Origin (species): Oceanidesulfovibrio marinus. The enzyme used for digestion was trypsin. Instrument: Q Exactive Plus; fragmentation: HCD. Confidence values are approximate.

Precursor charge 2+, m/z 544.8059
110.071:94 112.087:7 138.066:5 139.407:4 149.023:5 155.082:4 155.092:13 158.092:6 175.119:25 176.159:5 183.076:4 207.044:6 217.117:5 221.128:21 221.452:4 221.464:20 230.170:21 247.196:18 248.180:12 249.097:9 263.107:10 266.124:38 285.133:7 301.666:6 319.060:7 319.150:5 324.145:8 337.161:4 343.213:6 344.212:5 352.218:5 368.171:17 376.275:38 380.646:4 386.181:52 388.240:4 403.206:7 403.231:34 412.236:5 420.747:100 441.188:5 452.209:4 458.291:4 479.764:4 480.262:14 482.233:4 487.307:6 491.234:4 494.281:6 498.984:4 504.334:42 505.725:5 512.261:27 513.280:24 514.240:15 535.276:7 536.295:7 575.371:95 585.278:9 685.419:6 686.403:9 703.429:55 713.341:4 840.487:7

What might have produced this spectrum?
TFHQAQK[TMT6plex]
Probability correct: 99%

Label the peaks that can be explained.
376.275 y1; 504.334 y2; 575.371 y3; 703.429 y4; 352.218 y4++; 840.487 y5; 420.747 y5++; 494.281 y6++; 386.181 b3; 514.240 b4; 585.278 b5; 713.341 b6; 487.307 y2-NH3; 685.419 y4-H2O; 686.403 y4-NH3; 412.236 y5-NH3++; 368.171 b3-H2O; 221.128 a2; 536.295 precursor-NH3++; 266.124 internal HQ; 285.133 internal FH; 337.161 internal HQA; 110.071 imm. H; 230.170 whole tag

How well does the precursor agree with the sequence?
Calculated m/z: 544.8061; error: -0.4 ppm.

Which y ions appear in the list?
y1, y2, y3, y4, y5 and y6.

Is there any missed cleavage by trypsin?
No site was missed.

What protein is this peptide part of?
Histidinol dehydrogenase (hisD, A0ABX6NEK1), residues 101 to 107.